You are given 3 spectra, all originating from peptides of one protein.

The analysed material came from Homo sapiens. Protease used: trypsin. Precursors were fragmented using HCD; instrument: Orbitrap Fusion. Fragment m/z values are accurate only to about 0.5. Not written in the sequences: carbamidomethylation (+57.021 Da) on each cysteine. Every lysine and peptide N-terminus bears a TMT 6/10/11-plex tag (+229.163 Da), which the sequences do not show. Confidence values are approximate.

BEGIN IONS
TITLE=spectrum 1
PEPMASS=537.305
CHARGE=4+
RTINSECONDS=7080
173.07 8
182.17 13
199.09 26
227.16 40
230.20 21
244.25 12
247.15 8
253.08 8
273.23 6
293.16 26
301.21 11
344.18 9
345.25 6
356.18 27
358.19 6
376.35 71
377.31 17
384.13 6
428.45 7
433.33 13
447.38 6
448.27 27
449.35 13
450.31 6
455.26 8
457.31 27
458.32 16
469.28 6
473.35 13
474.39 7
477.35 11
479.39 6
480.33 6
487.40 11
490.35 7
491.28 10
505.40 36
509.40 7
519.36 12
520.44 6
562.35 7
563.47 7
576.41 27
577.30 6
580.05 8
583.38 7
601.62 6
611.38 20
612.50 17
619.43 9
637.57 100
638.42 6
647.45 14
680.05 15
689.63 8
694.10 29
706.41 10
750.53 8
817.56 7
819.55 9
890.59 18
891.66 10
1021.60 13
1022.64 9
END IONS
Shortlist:
* FLESIAMHDIIAAEK (99%)
Identified fragments: 637.57 = b9(2+) | 376.35 = y1 | 505.40 = y2 | 694.10 = b10(2+) | 576.41 = y3 | 890.59 = b6 | 647.45 = y4 | 1021.60 = b7 | 487.40 = y2-H2O | 706.41 = b4 | 891.66 = b6 iso1 | 619.43 = b3 | 1022.64 = b7 iso1 | 819.55 = b5 | 580.05 = b8(2+) | 750.53 = b11(2+) | 490.35 = b2 | 563.47 = y8(2+) | 577.30 = y3 iso1

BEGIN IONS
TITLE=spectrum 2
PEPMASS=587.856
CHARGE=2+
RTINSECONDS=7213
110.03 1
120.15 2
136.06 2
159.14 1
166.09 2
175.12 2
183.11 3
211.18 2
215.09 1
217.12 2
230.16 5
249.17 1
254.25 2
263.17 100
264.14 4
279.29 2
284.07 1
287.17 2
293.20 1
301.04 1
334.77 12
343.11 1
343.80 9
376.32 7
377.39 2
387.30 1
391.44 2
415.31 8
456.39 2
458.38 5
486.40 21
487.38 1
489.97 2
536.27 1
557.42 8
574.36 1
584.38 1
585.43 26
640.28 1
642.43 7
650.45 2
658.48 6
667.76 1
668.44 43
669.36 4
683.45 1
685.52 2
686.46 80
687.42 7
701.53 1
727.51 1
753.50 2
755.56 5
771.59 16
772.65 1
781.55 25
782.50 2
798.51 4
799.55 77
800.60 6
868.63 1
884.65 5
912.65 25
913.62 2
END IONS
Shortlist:
* GQAVTLLPF (99%)
Identified fragments: 263.17 = y2 | 686.46 = b5 | 799.55 = b6 | 668.44 = b5-H2O | 585.43 = b4 | 781.55 = b6-H2O | 912.65 = b7 | 486.40 = b3 | 771.59 = a6 | 415.31 = b2 | 557.42 = a4 | 687.42 = b5 iso1 | 376.32 = y3 | 800.60 = b6 iso1 | 658.48 = a5 | 884.65 = a7 | 458.38 = a3 | 120.15 = imm(F) | 377.39 = y3 iso1 | 913.62 = b7 iso1 | 487.38 = b3 iso1

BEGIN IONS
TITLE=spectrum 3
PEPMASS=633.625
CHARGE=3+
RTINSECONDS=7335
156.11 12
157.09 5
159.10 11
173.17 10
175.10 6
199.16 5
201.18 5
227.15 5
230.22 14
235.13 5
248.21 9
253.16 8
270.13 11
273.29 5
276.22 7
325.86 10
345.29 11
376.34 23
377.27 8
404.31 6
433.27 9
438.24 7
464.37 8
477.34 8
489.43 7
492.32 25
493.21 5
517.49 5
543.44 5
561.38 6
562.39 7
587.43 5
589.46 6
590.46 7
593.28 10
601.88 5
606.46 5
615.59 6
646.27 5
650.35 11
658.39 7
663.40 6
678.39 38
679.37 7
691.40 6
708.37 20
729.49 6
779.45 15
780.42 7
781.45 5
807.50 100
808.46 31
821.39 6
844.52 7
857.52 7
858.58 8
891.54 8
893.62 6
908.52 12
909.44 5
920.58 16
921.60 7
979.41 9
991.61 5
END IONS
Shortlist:
* DFWELASLDCYNH (99%)
Identified fragments: 807.50 = b4 | 678.39 = b3 | 808.46 = b4 iso1 | 492.32 = b2 | 708.37 = y5 | 920.58 = b5 | 779.45 = a4 | 156.11 = y1 | 908.52 = y7 | 650.35 = a3 | 159.10 = imm(W) | 270.13 = y2 | 345.29 = b1 | 173.17 = b1(2+) | 593.28 = y4 | 979.41 = y8 | 433.27 = y3 | 464.37 = a2 | 253.16 = y2-NH3 | 921.60 = b5 iso1 | 679.37 = b3 iso1 | 821.39 = y6 | 493.21 = b2 iso1 | 909.44 = y7 iso1 | 991.61 = b6

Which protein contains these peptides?
DNA-dependent protein kinase catalytic subunit (PRKDC, P78527).